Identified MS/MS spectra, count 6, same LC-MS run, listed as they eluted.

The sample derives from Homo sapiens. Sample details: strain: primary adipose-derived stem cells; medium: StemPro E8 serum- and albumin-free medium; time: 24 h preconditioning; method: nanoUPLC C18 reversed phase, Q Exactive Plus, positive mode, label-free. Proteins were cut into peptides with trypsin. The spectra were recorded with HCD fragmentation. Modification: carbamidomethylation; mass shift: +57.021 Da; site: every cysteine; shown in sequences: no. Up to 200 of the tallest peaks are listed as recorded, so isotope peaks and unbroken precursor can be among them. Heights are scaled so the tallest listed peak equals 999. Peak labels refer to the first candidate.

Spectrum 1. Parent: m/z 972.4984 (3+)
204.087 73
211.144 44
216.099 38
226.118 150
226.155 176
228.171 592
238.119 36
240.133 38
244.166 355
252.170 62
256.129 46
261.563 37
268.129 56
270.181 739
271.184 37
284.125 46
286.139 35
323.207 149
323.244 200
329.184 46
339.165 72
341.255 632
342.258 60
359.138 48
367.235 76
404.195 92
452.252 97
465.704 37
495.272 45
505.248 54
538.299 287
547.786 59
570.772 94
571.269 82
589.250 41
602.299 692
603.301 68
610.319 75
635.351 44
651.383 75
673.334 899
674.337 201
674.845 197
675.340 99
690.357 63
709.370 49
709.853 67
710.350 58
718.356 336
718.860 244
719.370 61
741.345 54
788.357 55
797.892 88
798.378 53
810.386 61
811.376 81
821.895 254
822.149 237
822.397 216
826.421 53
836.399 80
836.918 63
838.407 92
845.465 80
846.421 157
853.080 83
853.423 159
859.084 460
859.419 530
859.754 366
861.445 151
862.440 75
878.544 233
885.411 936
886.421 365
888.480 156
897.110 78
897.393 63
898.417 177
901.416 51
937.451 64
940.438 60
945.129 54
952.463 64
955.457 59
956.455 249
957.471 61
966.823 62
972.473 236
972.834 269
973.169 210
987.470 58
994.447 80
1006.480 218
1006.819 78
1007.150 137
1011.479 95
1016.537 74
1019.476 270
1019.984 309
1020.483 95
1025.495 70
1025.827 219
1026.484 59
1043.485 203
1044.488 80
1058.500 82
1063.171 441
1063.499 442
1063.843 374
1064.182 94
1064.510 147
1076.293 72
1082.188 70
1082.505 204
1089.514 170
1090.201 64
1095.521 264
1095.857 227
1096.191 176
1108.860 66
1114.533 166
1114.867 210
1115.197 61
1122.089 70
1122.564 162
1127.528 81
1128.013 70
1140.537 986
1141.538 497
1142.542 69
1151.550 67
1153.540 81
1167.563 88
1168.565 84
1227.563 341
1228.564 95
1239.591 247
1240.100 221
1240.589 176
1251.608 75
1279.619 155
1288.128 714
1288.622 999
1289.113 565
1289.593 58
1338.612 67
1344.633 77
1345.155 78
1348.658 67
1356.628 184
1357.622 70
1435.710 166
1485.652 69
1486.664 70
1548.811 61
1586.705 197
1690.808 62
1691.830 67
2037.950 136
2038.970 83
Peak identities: 244.166 [y2 +PK] | 404.195 [y3 +C] | 505.248 [y4 +T] | 602.299 [y5 +P] | 673.334 [y6 +A] | 788.357 [y7 +D] | 885.411 [y8 +P] | 956.455 [y9 +A] | 1043.485 [y10 +S] | 1140.537 [y11 +P] | 570.772 [y11++] | 1227.563 [y12 +S] | 1356.628 [y13 +E] | 1485.652 [y14 +E] | 1586.705 [y15 +T] | 2037.950 [y19] | 1019.476 [y19++] | 1239.591 [y23++] | 1288.128 [y24++ +P] | 859.084 [y24+++] | 228.171 [b2 +VK] | 341.255 [b3 +L] | 878.544 [b8] | 888.480 [b16++] | 1122.089 [b21++] | 226.155 [y2-H2O] | 1338.612 [y13-H2O] | 1279.619 [y24-NH3++] | 211.144 [b2-NH3] | 323.244 [b3-H2O] | 367.235 [b7-NH3++] | 966.823 [precursor-NH3+++] | 216.099 [int SQ] | 226.118 [int QP] | 238.119 [int PSA-H2O] | 256.129 [int PSA] | 284.125 [int APD] | 323.207 [int PPK] | 359.138 [int PTC] | 452.252 [int PPEK] | 538.299 [int PPKSQ] | 635.351 [int PPKSQP] | 342.258 [b3 13C] | 571.269 [y11++ 13C] | 603.301 [y5 13C] | 674.337 [y6 13C] | 675.340 [y6 13C2] | 859.419 [y24+++ 13C] | 859.754 [y24+++ 13C2] | 886.421 [y8 13C] | 1019.984 [y19++ 13C] | 1020.483 [y19++ 13C2] | 1044.488 [y10 13C] | 1141.538 [y11 13C] | 1142.542 [y11 13C2] | 1228.564 [y12 13C] | 1240.100 [y23++ 13C] | 1288.622 [y24++ 13C] | 1289.113 [y24++ 13C2] | 1357.622 [y13 13C] | 1486.664 [y14 13C] | 2038.970 [y19 13C]
Assignment: VKLPPKSQPPEKTEESPSAPDAPTCPK
Probability correct: 99%

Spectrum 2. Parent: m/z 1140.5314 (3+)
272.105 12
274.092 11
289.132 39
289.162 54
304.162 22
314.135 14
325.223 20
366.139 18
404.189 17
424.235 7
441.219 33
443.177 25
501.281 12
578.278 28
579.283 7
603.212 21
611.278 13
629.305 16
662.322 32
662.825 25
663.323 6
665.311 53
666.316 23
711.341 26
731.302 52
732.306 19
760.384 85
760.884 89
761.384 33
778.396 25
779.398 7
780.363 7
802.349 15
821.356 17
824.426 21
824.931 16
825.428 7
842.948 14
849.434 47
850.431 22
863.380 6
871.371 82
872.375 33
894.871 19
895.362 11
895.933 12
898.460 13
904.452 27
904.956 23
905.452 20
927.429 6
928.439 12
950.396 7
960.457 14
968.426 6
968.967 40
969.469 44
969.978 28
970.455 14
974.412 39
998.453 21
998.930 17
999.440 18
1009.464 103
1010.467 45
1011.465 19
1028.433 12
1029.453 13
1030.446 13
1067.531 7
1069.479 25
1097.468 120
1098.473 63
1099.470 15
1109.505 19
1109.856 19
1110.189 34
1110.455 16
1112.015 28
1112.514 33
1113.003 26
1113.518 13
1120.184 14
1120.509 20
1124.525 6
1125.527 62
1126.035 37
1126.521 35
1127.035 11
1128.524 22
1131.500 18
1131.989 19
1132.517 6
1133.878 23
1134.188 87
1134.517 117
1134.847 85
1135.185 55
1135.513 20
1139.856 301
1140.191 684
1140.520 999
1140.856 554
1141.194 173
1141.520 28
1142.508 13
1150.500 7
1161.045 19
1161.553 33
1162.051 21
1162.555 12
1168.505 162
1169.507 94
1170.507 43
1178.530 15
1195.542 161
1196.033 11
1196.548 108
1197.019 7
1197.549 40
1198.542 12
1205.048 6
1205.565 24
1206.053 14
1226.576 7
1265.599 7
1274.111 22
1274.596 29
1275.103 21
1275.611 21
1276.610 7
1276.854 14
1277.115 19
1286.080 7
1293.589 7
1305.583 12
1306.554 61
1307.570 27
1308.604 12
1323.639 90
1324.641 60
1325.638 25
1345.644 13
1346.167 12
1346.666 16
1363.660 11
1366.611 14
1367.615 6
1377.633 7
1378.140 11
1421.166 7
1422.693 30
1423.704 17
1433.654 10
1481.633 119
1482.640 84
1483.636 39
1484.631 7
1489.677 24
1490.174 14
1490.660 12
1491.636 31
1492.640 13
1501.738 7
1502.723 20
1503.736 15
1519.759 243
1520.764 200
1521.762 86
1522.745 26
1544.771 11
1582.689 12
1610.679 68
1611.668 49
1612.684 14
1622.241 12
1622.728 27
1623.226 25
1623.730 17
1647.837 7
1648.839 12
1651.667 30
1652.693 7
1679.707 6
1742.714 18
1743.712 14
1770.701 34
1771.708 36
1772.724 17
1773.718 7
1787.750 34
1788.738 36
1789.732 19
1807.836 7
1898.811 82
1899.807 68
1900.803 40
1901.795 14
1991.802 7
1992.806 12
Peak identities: 304.162 [y2 +ER] | 441.219 [y3 +H] | 578.278 [y4 +H] | 665.311 [y5 +S] | 778.396 [y6 +L] | 849.434 [y7 +A] | 1009.464 [y8 +C] | 1195.542 [y9 +W] | 1323.639 [y10 +K] | 662.322 [y10++] | 1422.693 [y11 +V] | 1519.759 [y12 +P] | 760.384 [y12++] | 1647.837 [y13 +K] | 824.426 [y13++] | 904.452 [y14++ +C] | 968.967 [y15++ +E] | 1125.527 [y18++ +PTD] | 1161.045 [y19++ +A] | 1274.111 [y21++ +PE] | 1286.080 [b21++] | 1178.530 [y9-NH3] | 1501.738 [y12-H2O] | 1502.723 [y12-NH3] | 895.933 [y14-NH3++] | 960.457 [y15-NH3++] | 1265.599 [y21-NH3++] | 1140.520 [precursor+++] | 314.135 [int PTD] | 325.223 [int KPV] | 443.177 [int PTDE] | 603.212 [int PTDEC] | 731.302 [int PTDECK] | 579.283 [y4 13C] | 662.825 [y10++ 13C] | 663.323 [y10++ 13C2] | 666.316 [y5 13C] | 732.306 [int PTDECK 13C] | 760.884 [y12++ 13C] | 761.384 [y12++ 13C2] | 779.398 [y6 13C] | 824.931 [y13++ 13C] | 825.428 [y13++ 13C2] | 850.431 [y7 13C] | 904.956 [y14++ 13C] | 905.452 [y14++ 13C2] | 969.469 [y15++ 13C] | 969.978 [y15++ 13C2] | 1010.467 [y8 13C] | 1011.465 [y8 13C2] | 1126.035 [y18++ 13C] | 1140.856 [precursor+++ 13C] | 1141.194 [precursor+++ 13C2] | 1141.520 [precursor+++ 13C3] | 1161.553 [y19++ 13C] | 1162.051 [y19++ 13C2] | 1162.555 [y19++ 13C3] | 1196.548 [y9 13C] | 1197.549 [y9 13C2] | 1198.542 [y9 13C3] | 1324.641 [y10 13C] | 1325.638 [y10 13C2] | 1423.704 [y11 13C] | 1503.736 [y12-NH3 13C] | 1520.764 [y12 13C] | 1521.762 [y12 13C2] | 1648.839 [y13 13C]
Assignment: [+42.0106]-NLREGTCPEAPTDECKPVKWCALSHHER
Probability correct: 99%

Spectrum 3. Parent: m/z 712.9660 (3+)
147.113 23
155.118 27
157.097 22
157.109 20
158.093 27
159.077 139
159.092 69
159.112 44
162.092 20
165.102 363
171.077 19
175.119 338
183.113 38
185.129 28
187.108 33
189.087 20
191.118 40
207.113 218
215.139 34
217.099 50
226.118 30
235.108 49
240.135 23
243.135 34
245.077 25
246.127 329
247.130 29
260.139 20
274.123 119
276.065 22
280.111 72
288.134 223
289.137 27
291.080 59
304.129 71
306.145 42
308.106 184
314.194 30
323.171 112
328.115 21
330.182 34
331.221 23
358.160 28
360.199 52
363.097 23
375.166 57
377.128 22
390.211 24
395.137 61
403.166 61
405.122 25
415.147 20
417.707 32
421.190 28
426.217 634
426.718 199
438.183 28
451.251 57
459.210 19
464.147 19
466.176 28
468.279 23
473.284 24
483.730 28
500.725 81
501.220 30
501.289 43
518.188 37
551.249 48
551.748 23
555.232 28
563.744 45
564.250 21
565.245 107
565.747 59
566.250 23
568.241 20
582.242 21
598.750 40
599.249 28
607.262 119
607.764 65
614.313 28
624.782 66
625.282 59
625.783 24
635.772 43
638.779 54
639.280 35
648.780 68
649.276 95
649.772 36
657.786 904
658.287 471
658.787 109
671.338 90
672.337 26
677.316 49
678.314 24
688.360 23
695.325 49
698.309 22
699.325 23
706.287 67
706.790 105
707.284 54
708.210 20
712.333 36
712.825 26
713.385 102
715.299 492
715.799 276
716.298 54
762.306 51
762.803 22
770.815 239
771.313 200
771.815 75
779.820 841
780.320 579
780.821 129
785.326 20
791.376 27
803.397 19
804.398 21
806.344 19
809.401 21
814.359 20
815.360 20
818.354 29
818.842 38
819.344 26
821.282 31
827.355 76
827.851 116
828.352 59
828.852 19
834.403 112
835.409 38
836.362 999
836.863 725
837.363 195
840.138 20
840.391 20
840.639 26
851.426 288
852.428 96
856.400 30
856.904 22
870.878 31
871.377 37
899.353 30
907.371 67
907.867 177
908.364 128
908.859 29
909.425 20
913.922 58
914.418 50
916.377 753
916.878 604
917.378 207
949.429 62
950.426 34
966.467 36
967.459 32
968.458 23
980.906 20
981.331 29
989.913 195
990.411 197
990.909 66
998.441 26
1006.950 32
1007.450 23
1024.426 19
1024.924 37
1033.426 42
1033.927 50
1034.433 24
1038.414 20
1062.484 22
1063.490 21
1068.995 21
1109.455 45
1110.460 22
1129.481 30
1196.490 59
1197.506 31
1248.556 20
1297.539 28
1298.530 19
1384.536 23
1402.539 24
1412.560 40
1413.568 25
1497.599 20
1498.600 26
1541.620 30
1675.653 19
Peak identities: 175.119 [y1 +R] | 331.221 [y2 +R] | 468.279 [y3 +H] | 688.360 [y5 +GY] | 851.426 [y6 +Y] | 426.217 [y6++] | 483.730 [y7++ +D] | 563.744 [y8++ +C] | 607.262 [y9++ +S] | 657.786 [y10++ +T] | 715.299 [y11++ +D] | 779.820 [y12++ +E] | 836.362 [y13++ +L] | 916.377 [y14++ +C] | 989.913 [y15++ +F] | 1033.426 [y16++ +S] | 159.077 [b2 +AS] | 306.145 [b3 +F] | 466.176 [b4 +C] | 157.109 [y1-H2O] | 158.093 [y1-NH3] | 314.194 [y2-NH3] | 451.251 [y3-NH3] | 614.313 [y4-NH3] | 671.338 [y5-NH3] | 834.403 [y6-NH3] | 417.707 [y6-NH3++] | 949.429 [y7-NH3] | 1109.455 [y8-NH3] | 555.232 [y8-NH3++] | 1196.490 [y9-NH3] | 598.750 [y9-NH3++] | 1297.539 [y10-NH3] | 648.780 [y10-H2O++] | 649.276 [y10-NH3++] | 1412.560 [y11-NH3] | 706.287 [y11-H2O++] | 706.790 [y11-NH3++] | 1541.620 [y12-NH3] | 770.815 [y12-H2O++] | 827.355 [y13-H2O++] | 827.851 [y13-NH3++] | 907.371 [y14-H2O++] | 907.867 [y14-NH3++] | 980.906 [y15-H2O++] | 1024.426 [y16-H2O++] | 1024.924 [y16-NH3++] | 288.134 [b3-H2O] | 438.183 [a4] | 171.077 [int TS-H2O] | 189.087 [int TS] | 207.113 [int SF-CO] | 215.139 [int LE-CO] | 217.099 [int SF-H2O] | 235.108 [int SF] | 243.135 [int LE] | 245.077 [int ED] | 246.127 [int CL-CO] | 274.123 [int CL] | 276.065 [int CD] | 280.111 [int FC-CO] | 308.106 [int FC] | 358.160 [int LED] | 363.097 [int SCD] | 377.128 [int SFC-H2O] | 395.137 [int SFC] | 403.166 [int CLE] | 421.190 [int FCL] | 459.210 [int LEDT] | 464.147 [int DTSC] | 518.188 [int CLED] | 247.130 [int CL-CO 13C] | 289.137 [b3-H2O 13C] | 426.718 [y6++ 13C] | 564.250 [y8++ 13C] | 599.249 [y9-NH3++ 13C] | 607.764 [y9++ 13C] | 658.287 [y10++ 13C] | 658.787 [y10++ 13C2] | 672.337 [y5-NH3 13C] | 715.799 [y11++ 13C] | 716.298 [y11++ 13C2] | 771.313 [y12-H2O++ 13C] | 771.815 [y12-H2O++ 13C2] | 780.320 [y12++ 13C] | 780.821 [y12++ 13C2] | 828.352 [y13-NH3++ 13C] | 828.852 [y13-NH3++ 13C2] | 835.409 [y6-NH3 13C] | 836.863 [y13++ 13C] | 837.363 [y13++ 13C2] | 852.428 [y6 13C] | 908.364 [y14-NH3++ 13C] | 908.859 [y14-NH3++ 13C2] | 916.878 [y14++ 13C] | 917.378 [y14++ 13C2] | 950.426 [y7-NH3 13C] | 990.411 [y15++ 13C] | 990.909 [y15++ 13C2] | 1033.927 [y16++ 13C] | 1034.433 [y16++ 13C2] | 1110.460 [y8-NH3 13C] | 1413.568 [y11-NH3 13C]
Assignment: ASFCLEDTSCDYGYHRR
Probability correct: 99%

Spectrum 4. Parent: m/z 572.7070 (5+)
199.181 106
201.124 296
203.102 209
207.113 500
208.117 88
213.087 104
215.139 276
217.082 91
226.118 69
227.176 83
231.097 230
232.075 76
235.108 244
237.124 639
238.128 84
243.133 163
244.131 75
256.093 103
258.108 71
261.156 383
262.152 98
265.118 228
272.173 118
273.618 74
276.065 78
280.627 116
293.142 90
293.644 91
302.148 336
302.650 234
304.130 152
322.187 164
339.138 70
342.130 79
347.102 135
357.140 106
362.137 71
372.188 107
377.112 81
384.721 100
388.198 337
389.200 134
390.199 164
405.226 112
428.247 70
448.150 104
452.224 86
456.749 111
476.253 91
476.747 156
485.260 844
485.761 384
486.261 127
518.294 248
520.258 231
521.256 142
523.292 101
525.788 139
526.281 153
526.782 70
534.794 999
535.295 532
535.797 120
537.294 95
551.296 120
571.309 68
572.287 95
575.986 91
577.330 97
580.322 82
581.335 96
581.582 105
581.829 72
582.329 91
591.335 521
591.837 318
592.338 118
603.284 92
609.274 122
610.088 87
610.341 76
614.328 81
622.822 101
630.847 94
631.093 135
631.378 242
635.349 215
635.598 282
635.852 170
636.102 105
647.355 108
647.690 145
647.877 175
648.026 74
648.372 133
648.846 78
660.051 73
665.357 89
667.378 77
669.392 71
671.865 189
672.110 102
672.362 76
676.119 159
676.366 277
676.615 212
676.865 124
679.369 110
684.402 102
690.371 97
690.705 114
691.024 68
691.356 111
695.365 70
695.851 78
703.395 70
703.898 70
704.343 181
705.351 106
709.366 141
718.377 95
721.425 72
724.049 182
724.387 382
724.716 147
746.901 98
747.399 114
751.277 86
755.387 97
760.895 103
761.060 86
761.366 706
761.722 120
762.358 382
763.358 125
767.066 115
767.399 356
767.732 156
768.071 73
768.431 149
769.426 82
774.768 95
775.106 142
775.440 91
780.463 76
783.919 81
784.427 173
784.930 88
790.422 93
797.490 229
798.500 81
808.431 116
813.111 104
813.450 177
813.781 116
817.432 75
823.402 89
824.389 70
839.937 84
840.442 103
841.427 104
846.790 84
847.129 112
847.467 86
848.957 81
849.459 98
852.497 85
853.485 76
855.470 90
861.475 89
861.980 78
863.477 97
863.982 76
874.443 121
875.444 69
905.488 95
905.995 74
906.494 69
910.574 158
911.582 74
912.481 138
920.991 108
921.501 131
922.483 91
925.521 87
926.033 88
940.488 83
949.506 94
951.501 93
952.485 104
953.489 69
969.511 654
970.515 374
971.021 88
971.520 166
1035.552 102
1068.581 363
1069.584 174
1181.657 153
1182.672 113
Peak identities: 261.156 [y2 +NK] | 390.199 [y3 +E] | 518.294 [y4 +K] | 631.378 [y5 +L] | 768.431 [y6 +H] | 384.721 [y6++] | 855.470 [y7 +S] | 456.749 [y8++ +G] | 969.511 [y9 +G] | 485.260 [y9++] | 1068.581 [y10 +V] | 534.794 [y10++] | 1181.657 [y11 +L] | 591.335 [y11++] | 647.877 [y12++ +L] | 861.475 [y16++] | 925.521 [y17++ +K] | 660.051 [y18+++ +K] | 721.425 [y20+++ +AI] | 774.768 [y21+++ +C] | 813.111 [y22+++ +D] | 846.790 [y23+++ +T] | 244.131 [y2-NH3] | 372.188 [y3-H2O] | 951.501 [y9-H2O] | 952.485 [y9-NH3] | 476.253 [y9-H2O++] | 476.747 [y9-NH3++] | 525.788 [y10-H2O++] | 526.281 [y10-NH3++] | 582.329 [y11-H2O++] | 703.395 [y13-NH3++] | 304.130 [b3-H2O] | 751.277 [b7-H2O] | 347.102 [int DCA] | 377.112 [int TDC] | 428.247 [int KGLE] | 448.150 [int TDCA] | 485.761 [y9++ 13C] | 486.261 [y9++ 13C2] | 526.782 [y10-NH3++ 13C] | 535.295 [y10++ 13C] | 535.797 [y10++ 13C2] | 591.837 [y11++ 13C] | 592.338 [y11++ 13C2] | 703.898 [y13-NH3++ 13C] | 775.106 [y21+++ 13C] | 775.440 [y21+++ 13C2] | 813.450 [y22+++ 13C] | 813.781 [y22+++ 13C2] | 847.129 [y23+++ 13C] | 847.467 [y23+++ 13C2] | 861.980 [y16++ 13C] | 953.489 [y9-NH3 13C] | 970.515 [y9 13C] | 971.520 [y9 13C2] | 1069.584 [y10 13C]
Assignment: GTYTDCAIKKGLEQLLVGGSHLKENK
Probability correct: 90%

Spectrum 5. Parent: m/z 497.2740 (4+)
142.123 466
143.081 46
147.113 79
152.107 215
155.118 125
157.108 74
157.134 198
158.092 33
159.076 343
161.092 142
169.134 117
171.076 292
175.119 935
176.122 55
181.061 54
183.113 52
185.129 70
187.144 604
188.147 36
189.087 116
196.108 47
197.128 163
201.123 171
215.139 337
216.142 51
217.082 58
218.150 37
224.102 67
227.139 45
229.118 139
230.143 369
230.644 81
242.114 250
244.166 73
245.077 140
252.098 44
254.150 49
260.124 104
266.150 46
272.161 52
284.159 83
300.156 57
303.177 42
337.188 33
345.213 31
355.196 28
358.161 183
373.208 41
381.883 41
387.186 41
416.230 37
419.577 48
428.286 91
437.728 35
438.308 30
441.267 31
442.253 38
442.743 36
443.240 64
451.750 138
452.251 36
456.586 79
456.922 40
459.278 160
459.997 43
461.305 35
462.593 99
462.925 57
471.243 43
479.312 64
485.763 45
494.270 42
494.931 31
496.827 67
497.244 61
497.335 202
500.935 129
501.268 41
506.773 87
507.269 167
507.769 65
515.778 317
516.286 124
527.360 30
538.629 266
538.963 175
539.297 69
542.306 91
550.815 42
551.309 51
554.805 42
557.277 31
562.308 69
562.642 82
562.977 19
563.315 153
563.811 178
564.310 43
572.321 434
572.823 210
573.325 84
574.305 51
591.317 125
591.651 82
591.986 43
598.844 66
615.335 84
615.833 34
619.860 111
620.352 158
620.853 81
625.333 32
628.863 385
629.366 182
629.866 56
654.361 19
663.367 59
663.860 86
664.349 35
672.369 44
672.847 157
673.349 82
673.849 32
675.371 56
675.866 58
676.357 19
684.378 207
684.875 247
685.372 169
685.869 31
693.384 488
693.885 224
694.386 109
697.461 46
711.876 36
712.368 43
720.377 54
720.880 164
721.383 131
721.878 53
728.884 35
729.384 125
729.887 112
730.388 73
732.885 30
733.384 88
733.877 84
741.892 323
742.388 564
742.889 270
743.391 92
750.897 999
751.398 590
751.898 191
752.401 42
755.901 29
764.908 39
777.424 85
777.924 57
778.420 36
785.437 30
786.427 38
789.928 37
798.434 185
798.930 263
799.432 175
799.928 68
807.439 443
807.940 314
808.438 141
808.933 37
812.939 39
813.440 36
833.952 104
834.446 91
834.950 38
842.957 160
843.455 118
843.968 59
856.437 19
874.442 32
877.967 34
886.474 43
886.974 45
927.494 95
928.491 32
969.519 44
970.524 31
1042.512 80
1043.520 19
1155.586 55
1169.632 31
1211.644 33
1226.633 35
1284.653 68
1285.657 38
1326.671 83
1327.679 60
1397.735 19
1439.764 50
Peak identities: 175.119 [y1 +R] | 459.278 [y4 +AGR] | 230.143 [y4++] | 574.305 [y5 +D] | 416.230 [y7++ +TR] | 451.750 [y8++ +A] | 515.778 [y9++ +Q] | 572.321 [y10++ +L] | 381.883 [y10+++] | 628.863 [y11++ +L] | 419.577 [y11+++] | 693.384 [y12++ +E] | 462.593 [y12+++] | 750.897 [y13++ +D] | 500.935 [y13+++] | 807.439 [y14++ +L] | 538.629 [y14+++] | 842.957 [y15++ +A] | 562.308 [y15+++] | 886.474 [y16++ +S] | 591.317 [y16+++] | 215.139 [b2 +LT] | 373.208 [b4 +SA] | 157.108 [y1-H2O] | 158.092 [y1-NH3] | 441.267 [y4-H2O] | 442.253 [y4-NH3] | 557.277 [y5-NH3] | 442.743 [y8-H2O++] | 443.240 [y8-NH3++] | 506.773 [y9-H2O++] | 507.269 [y9-NH3++] | 563.315 [y10-H2O++] | 563.811 [y10-NH3++] | 619.860 [y11-H2O++] | 620.352 [y11-NH3++] | 684.378 [y12-H2O++] | 684.875 [y12-NH3++] | 741.892 [y13-H2O++] | 742.388 [y13-NH3++] | 798.434 [y14-H2O++] | 798.930 [y14-NH3++] | 833.952 [y15-H2O++] | 877.967 [y16-NH3++] | 197.128 [b2-H2O] | 284.159 [b3-H2O] | 355.196 [b4-H2O] | 187.144 [a2] | 345.213 [a4] | 157.134 [int AL-CO] | 159.076 [int SA] | 161.092 [int TS-CO] | 171.076 [int TS-H2O] | 185.129 [int AL] | 189.087 [int TS] | 201.123 [int LD-CO] | 217.082 [int DE-CO] | 229.118 [int LD] | 242.114 [int TSA-H2O] | 245.077 [int DE] | 254.150 [int SAL-H2O] | 260.124 [int TSA] | 272.161 [int SAL] | 300.156 [int ALD] | 358.161 [int LDE] | 387.186 [int SALD] | 471.243 [int LDEL] | 176.122 [y1 13C] | 188.147 [a2 13C] | 216.142 [b2 13C] | 230.644 [y4++ 13C] | 452.251 [y8++ 13C] | 462.925 [y12+++ 13C] | 501.268 [y13+++ 13C] | 507.769 [y9-NH3++ 13C] | 538.963 [y14+++ 13C] | 539.297 [y14+++ 13C2] | 562.642 [y15+++ 13C] | 562.977 [y15+++ 13C2] | 564.310 [y10-NH3++ 13C] | 572.823 [y10++ 13C] | 573.325 [y10++ 13C2] | 591.651 [y16+++ 13C] | 591.986 [y16+++ 13C2] | 620.853 [y11-NH3++ 13C] | 629.366 [y11++ 13C] | 629.866 [y11++ 13C2] | 685.372 [y12-NH3++ 13C] | 685.869 [y12-NH3++ 13C2] | 693.885 [y12++ 13C] | 694.386 [y12++ 13C2] | 742.889 [y13-NH3++ 13C] | 743.391 [y13-NH3++ 13C2] | 751.398 [y13++ 13C] | 751.898 [y13++ 13C2] | 752.401 [y13++ 13C3] | 799.432 [y14-NH3++ 13C] | 799.928 [y14-NH3++ 13C2] | 807.940 [y14++ 13C] | 808.438 [y14++ 13C2] | 808.933 [y14++ 13C3] | 843.455 [y15++ 13C] | 886.974 [y16++ 13C]
Assignment: LTSALDELLQATRDAGRR
Probability correct: 99%

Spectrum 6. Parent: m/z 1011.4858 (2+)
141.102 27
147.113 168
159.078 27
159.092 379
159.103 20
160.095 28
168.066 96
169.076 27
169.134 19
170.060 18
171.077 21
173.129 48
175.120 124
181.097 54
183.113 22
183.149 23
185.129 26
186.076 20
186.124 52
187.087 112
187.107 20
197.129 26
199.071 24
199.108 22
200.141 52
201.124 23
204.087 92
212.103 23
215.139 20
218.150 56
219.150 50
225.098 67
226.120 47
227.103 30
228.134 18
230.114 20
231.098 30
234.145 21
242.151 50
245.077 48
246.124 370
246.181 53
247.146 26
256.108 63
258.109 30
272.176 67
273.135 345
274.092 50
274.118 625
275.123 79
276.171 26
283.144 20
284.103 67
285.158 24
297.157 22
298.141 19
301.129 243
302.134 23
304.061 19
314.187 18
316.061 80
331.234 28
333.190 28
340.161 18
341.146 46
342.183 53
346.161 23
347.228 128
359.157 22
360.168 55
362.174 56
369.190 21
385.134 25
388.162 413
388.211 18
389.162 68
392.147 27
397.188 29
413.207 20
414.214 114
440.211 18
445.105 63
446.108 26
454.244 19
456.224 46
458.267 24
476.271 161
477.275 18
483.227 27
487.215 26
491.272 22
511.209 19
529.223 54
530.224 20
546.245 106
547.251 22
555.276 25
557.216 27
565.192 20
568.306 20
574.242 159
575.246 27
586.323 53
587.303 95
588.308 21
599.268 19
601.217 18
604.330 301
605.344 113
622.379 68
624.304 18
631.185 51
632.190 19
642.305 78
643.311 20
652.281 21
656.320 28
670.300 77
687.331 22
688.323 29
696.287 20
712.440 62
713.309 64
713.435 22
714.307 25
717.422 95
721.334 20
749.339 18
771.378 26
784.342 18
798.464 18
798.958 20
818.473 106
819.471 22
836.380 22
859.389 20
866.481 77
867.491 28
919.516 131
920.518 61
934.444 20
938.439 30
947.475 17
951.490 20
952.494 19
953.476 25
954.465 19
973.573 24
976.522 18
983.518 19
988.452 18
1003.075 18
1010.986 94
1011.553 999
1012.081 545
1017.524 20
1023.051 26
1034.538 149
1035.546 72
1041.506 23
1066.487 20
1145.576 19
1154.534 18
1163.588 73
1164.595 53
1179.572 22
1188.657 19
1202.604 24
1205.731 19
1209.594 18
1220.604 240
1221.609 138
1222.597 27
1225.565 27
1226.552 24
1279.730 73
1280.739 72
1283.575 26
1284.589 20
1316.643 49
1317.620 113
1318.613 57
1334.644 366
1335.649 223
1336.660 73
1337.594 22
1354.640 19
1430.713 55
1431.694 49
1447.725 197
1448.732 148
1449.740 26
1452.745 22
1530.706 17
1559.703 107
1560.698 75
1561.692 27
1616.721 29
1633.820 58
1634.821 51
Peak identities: 147.113 [y1 +K] | 246.181 [y2 +V] | 347.228 [y3 +T] | 476.271 [y4 +E] | 604.330 [y5 +Q] | 717.422 [y6 +I] | 818.473 [y7 +T] | 919.516 [y8 +T] | 1034.538 [y9 +D] | 1163.588 [y10 +E] | 1220.604 [y11 +G] | 1334.644 [y12 +N] | 1447.725 [y13 +L] | 1633.820 [y14 +W] | 274.118 [b2 +SW] | 388.162 [b3 +N] | 574.242 [b4 +W] | 687.331 [b5 +L] | 458.267 [y4-H2O] | 586.323 [y5-H2O] | 587.303 [y5-NH3] | 1017.524 [y9-NH3] | 1145.576 [y10-H2O] | 1202.604 [y11-H2O] | 1316.643 [y12-H2O] | 1317.620 [y12-NH3] | 1430.713 [y13-NH3] | 256.108 [b2-H2O] | 557.216 [b4-NH3] | 670.300 [b5-NH3] | 784.342 [b6-NH3] | 246.124 [a2] | 360.168 [a3] | 546.245 [a4] | 1010.986 [precursor++] | 173.129 [int TV-CO] | 183.113 [int TV-H2O] | 197.129 [int TI-H2O] | 200.141 [int LN-CO] | 201.124 [int TV] | 215.139 [int TI] | 228.134 [int LN] | 230.114 [int QE-CO] | 231.098 [int ET] | 242.151 [int IQ] | 245.077 [int ED] | 258.109 [int QE] | 273.135 [int WN-CO] | 285.158 [int LNG] | 301.129 [int WN] | 341.146 [int QET-H2O] | 359.157 [int QET] | 414.214 [int NWL] | 159.092 [imm(W)] | 160.095 [imm(W) 13C] | 275.123 [b2 13C] | 302.134 [int WN 13C] | 389.162 [b3 13C] | 477.275 [y4 13C] | 547.251 [a4 13C] | 575.246 [b4 13C] | 588.308 [y5-NH3 13C] | 819.471 [y7 13C] | 920.518 [y8 13C] | 1035.546 [y9 13C] | 1164.595 [y10 13C] | 1221.609 [y11 13C] | 1318.613 [y12-NH3 13C] | 1335.649 [y12 13C] | 1336.660 [y12 13C2] | 1448.732 [y13 13C] | 1449.740 [y13 13C2] | 1634.821 [y14 13C]
Assignment: SWNWLNGEDTTIQETVK selected as M+1
Probability correct: 90%